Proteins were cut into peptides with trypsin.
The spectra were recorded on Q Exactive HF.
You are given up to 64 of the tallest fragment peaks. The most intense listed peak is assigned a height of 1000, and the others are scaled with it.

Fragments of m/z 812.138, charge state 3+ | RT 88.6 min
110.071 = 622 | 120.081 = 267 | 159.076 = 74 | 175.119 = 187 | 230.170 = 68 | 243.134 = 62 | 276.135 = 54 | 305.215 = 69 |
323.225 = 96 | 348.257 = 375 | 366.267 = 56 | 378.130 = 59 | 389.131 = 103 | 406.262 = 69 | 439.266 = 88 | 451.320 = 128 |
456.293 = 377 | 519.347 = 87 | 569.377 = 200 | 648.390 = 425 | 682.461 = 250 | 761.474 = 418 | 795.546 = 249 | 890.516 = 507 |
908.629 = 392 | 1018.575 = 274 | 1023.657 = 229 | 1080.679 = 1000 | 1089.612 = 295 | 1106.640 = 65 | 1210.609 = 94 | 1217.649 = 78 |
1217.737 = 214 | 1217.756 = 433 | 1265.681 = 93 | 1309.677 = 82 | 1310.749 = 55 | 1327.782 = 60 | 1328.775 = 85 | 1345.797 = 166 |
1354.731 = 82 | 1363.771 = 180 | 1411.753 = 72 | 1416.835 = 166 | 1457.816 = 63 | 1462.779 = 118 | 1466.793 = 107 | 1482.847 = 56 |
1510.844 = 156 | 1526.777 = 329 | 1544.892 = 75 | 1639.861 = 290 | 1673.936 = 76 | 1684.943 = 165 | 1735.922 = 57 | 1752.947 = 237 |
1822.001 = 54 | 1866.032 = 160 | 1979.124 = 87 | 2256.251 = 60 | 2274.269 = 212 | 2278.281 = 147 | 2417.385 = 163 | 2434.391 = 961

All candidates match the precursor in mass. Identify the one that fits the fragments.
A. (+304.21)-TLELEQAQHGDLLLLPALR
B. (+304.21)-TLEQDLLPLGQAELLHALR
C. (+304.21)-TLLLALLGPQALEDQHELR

The answer is A.

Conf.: 99%
What each peak is: 1080.679 y10; 2434.391 p; 110.071 H immonium; 890.516 b5; 648.390 b3; 761.474 b4; 908.629 y8; 456.293 y4; 1526.777 b11; 1089.612 b7; 1639.861 b12; 1018.575 b6; 682.461 y6; 795.546 y7; 1752.947 b13; 1023.657 y9; 1217.737 y11; 569.377 y5; 175.119 y1; 1345.797 y12; 1416.835 y13; 1866.032 b14; 439.266 y4-17; 519.347 b2; 1979.124 b15; 1328.775 y12-17; 1354.731 b9; 1673.936 y15; 1544.892 y14; 1411.753 b10; 406.262 b1; 305.215 intact tag; 243.134 int. LE; 1327.782 y12-18; 1735.922 b13-17